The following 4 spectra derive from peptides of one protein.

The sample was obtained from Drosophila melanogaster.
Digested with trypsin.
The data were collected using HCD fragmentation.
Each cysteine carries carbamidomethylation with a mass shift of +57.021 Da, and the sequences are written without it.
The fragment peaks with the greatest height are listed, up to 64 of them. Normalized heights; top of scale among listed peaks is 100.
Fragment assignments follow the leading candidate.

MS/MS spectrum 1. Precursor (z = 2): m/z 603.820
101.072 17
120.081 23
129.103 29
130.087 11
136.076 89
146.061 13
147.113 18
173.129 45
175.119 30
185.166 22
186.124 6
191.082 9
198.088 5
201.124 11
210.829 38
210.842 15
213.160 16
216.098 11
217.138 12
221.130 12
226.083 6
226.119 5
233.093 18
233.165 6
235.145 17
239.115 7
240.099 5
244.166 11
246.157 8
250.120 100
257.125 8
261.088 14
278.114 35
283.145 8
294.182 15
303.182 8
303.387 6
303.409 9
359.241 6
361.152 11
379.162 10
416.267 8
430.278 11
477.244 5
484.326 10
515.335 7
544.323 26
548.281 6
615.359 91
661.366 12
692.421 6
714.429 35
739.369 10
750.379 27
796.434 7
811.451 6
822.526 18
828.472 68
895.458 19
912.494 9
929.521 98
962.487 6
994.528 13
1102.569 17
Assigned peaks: 175.119 y1; 246.157 y2; 359.241 y3; 430.278 y4; 544.323 y5; 615.359 y6; 714.429 y7; 828.472 y8; 929.521 y9; 278.114 b2; 379.162 b3; 811.451 y8-NH3; 912.494 y9-NH3; 261.088 b2-NH3; 361.152 b3-H2O; 250.120 a2; 198.088 TN-H2O internal; 216.098 TN internal; 257.125 ANA internal; 136.076 imm Y
Rank 1: NYTNVANALAR (confidence 0.99)

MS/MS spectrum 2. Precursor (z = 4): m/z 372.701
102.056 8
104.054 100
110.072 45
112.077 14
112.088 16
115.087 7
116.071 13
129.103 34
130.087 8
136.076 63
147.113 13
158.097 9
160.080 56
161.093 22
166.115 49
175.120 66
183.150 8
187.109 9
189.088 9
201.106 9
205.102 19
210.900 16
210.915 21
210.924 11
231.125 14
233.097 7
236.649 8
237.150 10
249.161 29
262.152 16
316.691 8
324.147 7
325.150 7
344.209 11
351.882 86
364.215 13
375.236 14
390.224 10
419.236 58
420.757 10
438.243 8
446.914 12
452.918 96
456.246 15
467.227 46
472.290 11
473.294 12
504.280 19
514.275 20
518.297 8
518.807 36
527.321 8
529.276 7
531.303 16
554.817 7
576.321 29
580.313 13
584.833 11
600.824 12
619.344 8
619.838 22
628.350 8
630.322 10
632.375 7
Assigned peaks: 175.120 y1; 166.115 y2^2; 531.303 y4; 364.215 y6^2; 420.757 y7^2; 527.321 y9^2; 351.882 y9^3; 584.833 y10^2; 390.224 y10^3; 628.350 y11^2; 419.236 y11^3; 452.918 y12^3; 233.097 b2; 514.275 y4-NH3; 518.807 y9-NH3^2; 576.321 y10-NH3^2; 619.344 y11-H2O^2; 619.838 y11-NH3^2; 205.102 a2; 161.093 TS-CO internal; 189.088 TS internal; 102.056 imm E; 104.054 imm M; 112.088 imm R-NH3
Rank 1: MTSDGRLPVAERR (confidence 0.99)

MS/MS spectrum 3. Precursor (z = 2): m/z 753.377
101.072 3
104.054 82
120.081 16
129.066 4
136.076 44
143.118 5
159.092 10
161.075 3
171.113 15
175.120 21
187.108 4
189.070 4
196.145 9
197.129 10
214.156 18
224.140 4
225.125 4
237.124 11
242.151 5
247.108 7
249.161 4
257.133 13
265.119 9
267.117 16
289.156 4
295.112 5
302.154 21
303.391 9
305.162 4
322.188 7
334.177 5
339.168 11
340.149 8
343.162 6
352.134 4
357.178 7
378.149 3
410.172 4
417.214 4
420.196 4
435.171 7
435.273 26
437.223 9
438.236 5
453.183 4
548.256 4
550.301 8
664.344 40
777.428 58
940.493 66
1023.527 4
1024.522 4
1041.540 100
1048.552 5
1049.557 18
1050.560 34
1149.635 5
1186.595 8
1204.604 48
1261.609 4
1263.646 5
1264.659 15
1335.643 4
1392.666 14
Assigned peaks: 175.120 y1; 322.188 y2; 435.273 y3; 550.301 y4; 664.344 y5; 777.428 y6; 940.493 y7; 1041.540 y8; 1204.604 y9; 1335.643 y10; 1392.666 y11; 171.113 b2; 302.154 b3; 305.162 y2-NH3; 1023.527 y8-H2O; 1024.522 y8-NH3; 1186.595 y9-H2O; 548.256 b5-H2O; 143.118 a2; 161.075 GM-CO internal; 189.070 GM internal; 237.124 YT-CO internal; 247.108 YT-H2O internal; 265.119 YT internal; 267.117 MY-CO internal; 295.112 MY internal; 343.162 LND internal; 352.134 GMY internal; 453.183 GMYT internal; 104.054 imm M; 120.081 imm F; 136.076 imm Y
Rank 1: LGMYTYLNDLFR (confidence 0.99)

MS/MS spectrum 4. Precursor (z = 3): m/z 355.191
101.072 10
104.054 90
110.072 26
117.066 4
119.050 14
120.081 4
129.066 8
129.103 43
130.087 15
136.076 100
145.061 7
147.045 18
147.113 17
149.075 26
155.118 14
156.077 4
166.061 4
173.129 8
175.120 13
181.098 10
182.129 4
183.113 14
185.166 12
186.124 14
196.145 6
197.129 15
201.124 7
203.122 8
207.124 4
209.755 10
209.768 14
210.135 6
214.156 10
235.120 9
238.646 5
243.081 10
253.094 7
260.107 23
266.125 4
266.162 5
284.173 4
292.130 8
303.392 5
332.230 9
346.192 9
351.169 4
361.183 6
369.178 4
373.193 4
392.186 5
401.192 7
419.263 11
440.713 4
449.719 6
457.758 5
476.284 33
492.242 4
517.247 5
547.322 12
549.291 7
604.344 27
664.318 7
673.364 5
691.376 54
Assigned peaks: 147.113 y1; 332.230 y3; 419.263 y4; 210.135 y4^2; 476.284 y5; 238.646 y5^2; 547.322 y6; 604.344 y7; 691.376 y8; 346.192 y8^2; 260.107 b2; 373.193 b3; 517.247 b5; 129.103 y1-H2O; 130.087 y1-NH3; 673.364 y8-H2O; 457.758 y10-H2O^2; 243.081 b2-NH3; 101.072 imm Q; 104.054 imm M
Rank 1: MQISGAGSGKK (confidence 0.99)

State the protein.
Mitochondrial 2-oxoglutarate/malate carrier protein (Dmel\CG1907, Q9VAJ9).

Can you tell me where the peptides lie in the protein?
MQISGAGSGKK (45-55), LGMYTYLNDLFR (95-106), MTSDGRLPVAERR (143-155), NYTNVANALAR (156-166).

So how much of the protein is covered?
47 of its 317 residues (15%).